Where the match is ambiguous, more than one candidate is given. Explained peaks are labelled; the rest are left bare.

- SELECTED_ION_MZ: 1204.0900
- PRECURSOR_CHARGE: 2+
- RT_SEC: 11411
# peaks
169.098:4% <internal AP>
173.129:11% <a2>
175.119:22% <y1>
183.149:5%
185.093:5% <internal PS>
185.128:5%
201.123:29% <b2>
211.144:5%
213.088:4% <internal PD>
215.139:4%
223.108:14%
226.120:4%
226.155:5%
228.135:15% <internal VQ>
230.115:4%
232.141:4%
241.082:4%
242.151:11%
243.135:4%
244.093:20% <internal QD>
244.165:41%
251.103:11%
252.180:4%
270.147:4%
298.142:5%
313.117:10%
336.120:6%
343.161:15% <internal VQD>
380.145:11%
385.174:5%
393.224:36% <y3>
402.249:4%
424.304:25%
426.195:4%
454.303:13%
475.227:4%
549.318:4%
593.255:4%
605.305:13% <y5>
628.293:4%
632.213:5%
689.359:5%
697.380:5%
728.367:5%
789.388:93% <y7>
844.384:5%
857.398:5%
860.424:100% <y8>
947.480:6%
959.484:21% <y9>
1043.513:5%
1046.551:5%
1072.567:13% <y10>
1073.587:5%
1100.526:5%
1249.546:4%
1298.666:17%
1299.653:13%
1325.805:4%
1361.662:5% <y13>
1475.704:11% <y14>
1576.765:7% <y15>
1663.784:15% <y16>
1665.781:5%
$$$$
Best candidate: SLVQDSLSTNSSDLVAPSPDAFR with an M+1 precursor (fair, 80%) or SLVQ[Deamidated]DSLSTNSSDLVAPSPDAFR (speculative, 10%)
The 1 Da shift has two readings: isotope or deamidation.
Protein: TP53-binding protein 1 (TP53BP1, Q12888) | Location: 349-371 | Organism: Homo sapiens

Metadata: Material from Homo sapiens was analysed. Sample details: material: eutopic endometrial stromal cells; clinical group: control (no endometriosis); method: SILAC spike-in standard, Q Exactive LC-MS/MS. The proteins were cleaved with trypsin. MS2 fragmentation method: HCD.